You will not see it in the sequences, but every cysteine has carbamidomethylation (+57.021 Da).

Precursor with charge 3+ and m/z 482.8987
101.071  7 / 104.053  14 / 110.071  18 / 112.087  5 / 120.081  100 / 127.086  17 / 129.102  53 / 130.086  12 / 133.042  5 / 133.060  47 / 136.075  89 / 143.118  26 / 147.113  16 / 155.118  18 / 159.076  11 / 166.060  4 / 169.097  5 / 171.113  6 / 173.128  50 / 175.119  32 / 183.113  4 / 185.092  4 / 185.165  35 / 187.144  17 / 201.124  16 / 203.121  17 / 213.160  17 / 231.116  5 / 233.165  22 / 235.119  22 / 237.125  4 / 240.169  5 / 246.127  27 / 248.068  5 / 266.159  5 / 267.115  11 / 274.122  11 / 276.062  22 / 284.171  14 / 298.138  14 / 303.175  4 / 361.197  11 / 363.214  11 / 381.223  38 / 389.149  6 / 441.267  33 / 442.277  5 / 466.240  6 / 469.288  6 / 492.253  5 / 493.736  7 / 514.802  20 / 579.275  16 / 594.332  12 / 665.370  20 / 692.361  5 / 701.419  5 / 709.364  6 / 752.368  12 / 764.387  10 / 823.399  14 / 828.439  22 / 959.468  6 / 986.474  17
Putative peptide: DCLVMYGVQPHK
P(correct): 0.99
PTMs: only the fixed ones | Chemical formula: C63H99N17O18S2 | Theoretical neutral mass: 1445.6795 Da | Precursor mass error: -3.6 ppm | Explained intensity: 33% | Backbone bonds with an ion: 8 of 11 | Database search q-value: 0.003 | Neutral mass: 1445.674 Da | Residues the ladder does not order: D1-C2, G7-Q9
Fragment matches: 147.113 = y1+ | 284.171 = y2+ | 381.223 = y3+ | 665.370 = y6+ | 828.439 = y7+ | 959.468 = y8+ | 276.062 = b2+ | 389.149 = b3+ | 129.102 = y1-H2O+ | 130.086 = y1-NH3+ | 266.159 = y2-H2O+ | 363.214 = y3-H2O+ | 492.253 = y4-NH3+ | 248.068 = a2+ | 101.071 = immonium Q | 104.053 = immonium M | 110.071 = immonium H | 133.042 = immonium C(cam) | 136.075 = immonium Y

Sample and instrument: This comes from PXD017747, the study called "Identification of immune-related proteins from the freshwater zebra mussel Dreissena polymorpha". The sample was obtained from Dreissena polymorpha. The protein sample was treated with trypsin for digestion. Acquisition was done on Q Exactive HF.